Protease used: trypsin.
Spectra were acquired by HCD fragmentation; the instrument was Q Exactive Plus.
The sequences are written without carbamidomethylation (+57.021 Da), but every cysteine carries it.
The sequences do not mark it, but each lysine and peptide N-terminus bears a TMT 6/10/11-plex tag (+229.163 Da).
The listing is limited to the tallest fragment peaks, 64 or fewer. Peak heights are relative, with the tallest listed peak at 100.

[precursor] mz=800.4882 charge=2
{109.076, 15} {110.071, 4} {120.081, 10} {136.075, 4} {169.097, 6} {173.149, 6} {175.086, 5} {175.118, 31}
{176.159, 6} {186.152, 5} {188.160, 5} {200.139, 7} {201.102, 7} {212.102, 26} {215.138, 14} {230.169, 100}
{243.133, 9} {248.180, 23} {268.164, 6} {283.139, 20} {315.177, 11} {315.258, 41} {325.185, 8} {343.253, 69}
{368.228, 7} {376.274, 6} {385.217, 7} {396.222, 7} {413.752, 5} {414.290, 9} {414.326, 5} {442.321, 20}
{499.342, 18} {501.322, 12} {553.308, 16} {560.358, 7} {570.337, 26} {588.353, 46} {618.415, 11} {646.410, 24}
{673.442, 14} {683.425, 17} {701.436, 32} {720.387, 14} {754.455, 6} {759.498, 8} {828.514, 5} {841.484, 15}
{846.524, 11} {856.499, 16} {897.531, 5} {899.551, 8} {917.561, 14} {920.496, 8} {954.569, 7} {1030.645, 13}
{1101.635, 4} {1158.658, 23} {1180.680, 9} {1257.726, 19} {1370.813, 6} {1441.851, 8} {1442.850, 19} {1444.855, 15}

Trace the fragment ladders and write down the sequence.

The precursor sits at m/z 800.4882 with charge 2+, so the neutral mass is 1598.962 Da.

The y series goes from the C-terminus, and its starting value is water plus a proton (19.018):
y1 175.118: +156.100 = R
y 570.337: +395.219 = an unresolved gap
y 754.455: +184.118 = a gap consistent with A + L/I
y 841.484: +87.029 = S
y 954.569: +113.085 = L/I
y 1101.635: +147.066 = F
y 1158.658: +57.023 = G
y 1257.726: +99.068 = V
MH+ exceeds the last y ion by 342.24, corresponding to L/I with the terminal +229.16

b ladder as read from the N-terminus, with a proton (1.007) as the base:
b1 343.253: +342.246 = L/I with the terminal +229.16
b2 442.321: +99.068 = V
b3 499.342: +57.021 = G
b4 646.410: +147.068 = F
b5 759.498: +113.088 = L/I
b6 846.524: +87.026 = S
b7 917.561: +71.037 = A
b8 1030.645: +113.084 = L/I

From these steps alone: LVGFLSAL{395.219}R. L is written for L/I.

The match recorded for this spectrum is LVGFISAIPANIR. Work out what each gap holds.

- PANI: calculated 395.217, observed 395.219
Calculated mass 1598.971 Da; observed 1598.962 Da.

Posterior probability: 99%
Explained peaks:
120.08  immonium F
169.10  internal-PA
175.12  y(1)
230.17  cleaved tag
283.14  internal-PAN
315.26  a(1)
343.25  b(1)
385.22  y(3)-NH3
396.22  internal-IPAN
414.33  a(2)
442.32  b(2)
499.34  b(3)
553.31  y(5)-NH3
570.34  y(5)
618.42  a(4)
646.41  b(4)
754.46  y(7)
759.50  b(5)
828.51  b(6)-H2O
841.48  y(8)
846.52  b(6)
899.55  b(7)-H2O
917.56  b(7)
954.57  y(9)
1030.65  b(8)
1101.64  y(10)
1158.66  y(11)
1257.73  y(12)